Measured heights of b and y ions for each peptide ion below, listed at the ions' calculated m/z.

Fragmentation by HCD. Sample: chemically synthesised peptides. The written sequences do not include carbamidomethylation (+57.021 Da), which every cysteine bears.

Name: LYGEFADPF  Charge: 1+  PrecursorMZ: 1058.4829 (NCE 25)
263.14 34 y2
277.15 8 b2
334.18 3 b3
378.17 14 y3
449.20 1 y4
463.22 21 b4
596.27 7 y5
610.29 16 b5
681.32 18 b6
725.31 4 y6
782.34 4 y7
796.35 100 b7
893.40 2 b8
945.40 2 y8

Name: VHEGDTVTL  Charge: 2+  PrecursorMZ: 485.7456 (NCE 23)
132.10 30 y1
233.15 100 y2
237.13 4 b2
366.18 2 b3
369.67 5 b7(2+)
420.20 33 b8(2+)
538.23 3 b5
639.27 21 b6
738.34 99 b7
839.39 39 b8

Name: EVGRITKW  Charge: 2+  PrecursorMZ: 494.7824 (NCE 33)
205.10 75 y1
229.12 7 b2
333.19 12 y2
380.73 3 y6(2+)
392.74 22 b7(2+)
430.26 9 y7(2+)
434.24 4 y3
442.24 12 b4
555.32 5 b5
656.37 22 b6
760.45 55 y6
784.47 100 b7
859.51 7 y7

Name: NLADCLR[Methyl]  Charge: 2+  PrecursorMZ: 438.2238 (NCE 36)
189.13 40 y1
228.13 14 b2
299.17 3 b3
302.22 11 y2
462.25 59 y3
577.28 49 y4
648.31 100 y5
761.40 5 y6

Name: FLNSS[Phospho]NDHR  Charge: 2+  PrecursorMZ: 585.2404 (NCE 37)
175.12 34 y1
261.16 23 b2
312.18 100 y2
541.25 10 y4

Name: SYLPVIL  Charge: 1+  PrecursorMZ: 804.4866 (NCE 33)
245.19 60 y2
251.10 56 b2
364.19 37 b3
441.31 100 y4
461.24 19 b4
554.39 16 y5
560.31 22 b5
673.39 11 b6

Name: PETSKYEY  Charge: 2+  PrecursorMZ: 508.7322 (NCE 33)
182.08 75 y1
227.10 100 b2
311.12 6 y2
328.15 26 b3
353.67 8 b6(2+)
395.68 4 y6(2+)
415.18 16 b4
418.20 31 b7(2+)
474.19 10 y3
543.28 18 b5
602.28 27 y4
689.31 31 y5
706.34 14 b6
790.36 60 y6
835.38 15 b7
919.40 40 y7

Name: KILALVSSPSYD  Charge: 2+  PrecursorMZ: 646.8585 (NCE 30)
134.04 35 y1
297.11 97 y2
355.27 21 b3
426.31 11 b4
481.19 100 y4
539.39 44 b5
568.22 16 y5
580.34 9 b11(2+)
638.46 40 b6
655.26 10 y6
725.49 14 b7
754.33 9 y7
812.52 44 b8
996.61 55 b10

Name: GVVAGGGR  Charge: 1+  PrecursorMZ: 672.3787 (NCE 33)
175.12 100 y1
256.17 83 b3
327.20 16 b4
346.18 19 y4
384.22 22 b5
417.22 24 y5
441.25 16 b6

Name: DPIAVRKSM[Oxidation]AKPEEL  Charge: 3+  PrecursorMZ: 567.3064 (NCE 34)
132.10 15 y1
213.09 35 b2
261.14 4 y2
326.17 14 b3
390.19 2 y3
397.21 7 b4
434.26 1 b8(2+)
487.24 39 y4
543.29 1 b10(2+)
602.82 5 y10(2+)
607.34 3 b11(2+)
615.33 4 y5
652.36 21 y11(2+)
655.87 46 b12(2+)
686.37 3 y6
687.87 100 y12(2+)
720.39 4 b13(2+)
744.42 42 y13(2+)
784.91 4 b14(2+)
792.94 2 y14(2+)
1213.67 1 b11